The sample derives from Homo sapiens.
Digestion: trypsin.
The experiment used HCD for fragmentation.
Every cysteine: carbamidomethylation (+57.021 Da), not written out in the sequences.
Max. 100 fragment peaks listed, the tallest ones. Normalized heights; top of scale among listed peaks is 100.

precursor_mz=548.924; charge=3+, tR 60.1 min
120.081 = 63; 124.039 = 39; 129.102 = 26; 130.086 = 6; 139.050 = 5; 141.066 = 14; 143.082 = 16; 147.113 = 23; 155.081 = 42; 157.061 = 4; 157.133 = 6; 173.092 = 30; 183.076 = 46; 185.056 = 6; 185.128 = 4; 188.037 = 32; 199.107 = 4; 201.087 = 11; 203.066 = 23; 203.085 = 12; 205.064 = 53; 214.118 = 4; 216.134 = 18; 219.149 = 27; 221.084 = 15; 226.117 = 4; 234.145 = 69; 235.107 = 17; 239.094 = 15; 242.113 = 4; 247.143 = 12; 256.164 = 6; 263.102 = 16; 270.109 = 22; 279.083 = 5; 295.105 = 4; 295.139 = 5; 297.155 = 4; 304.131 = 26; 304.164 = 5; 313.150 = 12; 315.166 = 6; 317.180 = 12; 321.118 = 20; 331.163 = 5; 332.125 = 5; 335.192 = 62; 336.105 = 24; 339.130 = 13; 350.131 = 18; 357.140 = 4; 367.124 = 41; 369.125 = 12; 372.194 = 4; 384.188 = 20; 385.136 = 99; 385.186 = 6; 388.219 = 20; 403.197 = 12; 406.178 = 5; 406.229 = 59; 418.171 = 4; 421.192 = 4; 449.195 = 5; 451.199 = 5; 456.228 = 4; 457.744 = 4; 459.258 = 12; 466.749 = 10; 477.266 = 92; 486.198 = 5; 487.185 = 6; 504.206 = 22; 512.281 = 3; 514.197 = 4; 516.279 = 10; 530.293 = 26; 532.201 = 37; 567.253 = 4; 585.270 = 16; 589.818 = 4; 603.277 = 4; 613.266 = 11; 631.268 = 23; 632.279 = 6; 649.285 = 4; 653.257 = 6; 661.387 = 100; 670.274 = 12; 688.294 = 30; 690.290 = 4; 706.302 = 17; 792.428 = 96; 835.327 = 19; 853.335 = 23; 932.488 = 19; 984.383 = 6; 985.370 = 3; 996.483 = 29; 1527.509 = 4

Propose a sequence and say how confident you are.
EASDFVGM(+15.99)MLAAATSK (99%)

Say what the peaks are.
y1 (147.113), y2 (234.145), y3 (335.192), y4 (406.229), y5 (477.266), y7 (661.387), y8 (792.428), y10 (996.483), b2 (201.087), b6 (649.285), b7 (706.302), b8 (853.335), b9 (984.383), y1-H2O (129.102), y1-NH3 (130.086), y2-H2O (216.134), y3-H2O (317.180), y4-H2O (388.219), y5-H2O (459.258), y6-H2O (530.293), y10-CH4SO (932.488), b2-H2O (183.076), b3-H2O (270.109), b4-H2O (385.136), b5-H2O (532.201), b6-H2O (631.268), b7-H2O (688.294), b8-H2O (835.327), a2 (173.092), int(AA) (143.082), int(LA-CO) (157.133), int(SD-H2O) (185.056), int(LA) (185.128), int(SD) (203.066), int(GM(+15.99)) (205.064), int(AAA) (214.118), int(FV-CO) (219.149), int(DF-CO) (235.107), int(FV) (247.143), int(LAA) (256.164), int(DF) (263.102), int(M(+15.99)M) (279.083), int(VGM(+15.99)) (304.131), int(FVG) (304.164), int(AAAT) (315.166), int(AATS) (331.163), int(SDF-H2O) (332.125), int(GM(+15.99)M) (336.105), int(SDF) (350.131), int(FVGM(+15.99)) (451.199), imm(F) (120.081)

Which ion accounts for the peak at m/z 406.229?
The peak at m/z 406.229 is y4: the last 4 residues (ATSK), charge 1+.

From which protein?
Solute carrier family 25 member 36 (SLC25A36, Q96CQ1), residues 222 to 237.

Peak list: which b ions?
b2, b6, b7, b8 and b9.